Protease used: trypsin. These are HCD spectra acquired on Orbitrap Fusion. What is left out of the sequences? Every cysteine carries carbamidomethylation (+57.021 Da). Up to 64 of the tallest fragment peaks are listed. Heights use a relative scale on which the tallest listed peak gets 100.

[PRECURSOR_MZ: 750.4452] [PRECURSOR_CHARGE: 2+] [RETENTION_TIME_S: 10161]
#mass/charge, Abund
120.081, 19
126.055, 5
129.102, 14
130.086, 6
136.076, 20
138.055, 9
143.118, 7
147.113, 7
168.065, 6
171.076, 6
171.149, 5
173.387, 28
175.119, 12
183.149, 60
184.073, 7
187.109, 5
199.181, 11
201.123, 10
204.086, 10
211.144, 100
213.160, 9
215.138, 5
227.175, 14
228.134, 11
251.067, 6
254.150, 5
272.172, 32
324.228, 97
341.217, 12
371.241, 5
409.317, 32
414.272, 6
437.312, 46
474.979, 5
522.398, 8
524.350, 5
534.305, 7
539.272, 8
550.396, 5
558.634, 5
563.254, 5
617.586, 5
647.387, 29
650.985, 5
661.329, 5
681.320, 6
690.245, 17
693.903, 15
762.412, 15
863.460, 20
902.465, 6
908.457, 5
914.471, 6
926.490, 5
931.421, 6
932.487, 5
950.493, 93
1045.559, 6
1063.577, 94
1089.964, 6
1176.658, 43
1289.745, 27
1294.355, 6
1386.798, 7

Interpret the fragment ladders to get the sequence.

Precursor at m/z 750.4452 and 2+, hence neutral mass 1498.876 Da.

y series (read from the C-terminus; start 19.018, water plus a proton):
y1 175.119: +156.101 = R
y2 272.172: +97.053 = P
y3 371.241: +99.069 = V
y4 534.305: +163.064 = Y
y5 647.387: +113.082 = L/I
y6 762.412: +115.025 = D
y7 863.460: +101.048 = T
y8 950.493: +87.033 = S
y9 1063.577: +113.084 = L/I
y10 1176.658: +113.081 = L/I
y11 1289.745: +113.087 = L/I
y12 1386.798: +97.053 = P
Interval from the last y ion to the full peptide (MH+): 113.09 = L/I

b ladder as read from the N-terminus, with a proton (1.007) as the base:
b2 211.144: +210.137 = perhaps L/I + P (order unknown)
b3 324.228: +113.084 = L/I
b4 437.312: +113.084 = L/I
b5 550.396: +113.084 = L/I

IPLILSTDIYVPR, calculated mass 1498.876 Da, is the peptide that was matched. The masses do not tell L from I, so that choice is not read from the ladders.

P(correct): 0.99
Annotated peaks:
- immonium Y, 136.08
- y1+, 175.12
- a2+, 183.15
- internal LI-CO, 199.18
- internal LS, 201.12
- b2+, 211.14
- internal LI, 227.18
- y2+, 272.17
- b3+, 324.23
- y3+, 371.24
- a4+, 409.32
- b4+, 437.31
- a5+, 522.40
- y4+, 534.31
- b5+, 550.40
- y5+, 647.39
- y12++, 693.90
- y6+, 762.41
- y7+, 863.46
- y8-H2O+, 932.49
- y8+, 950.49
- y9-H2O+, 1045.56
- y9+, 1063.58
- y10+, 1176.66
- y11+, 1289.75
- y12+, 1386.80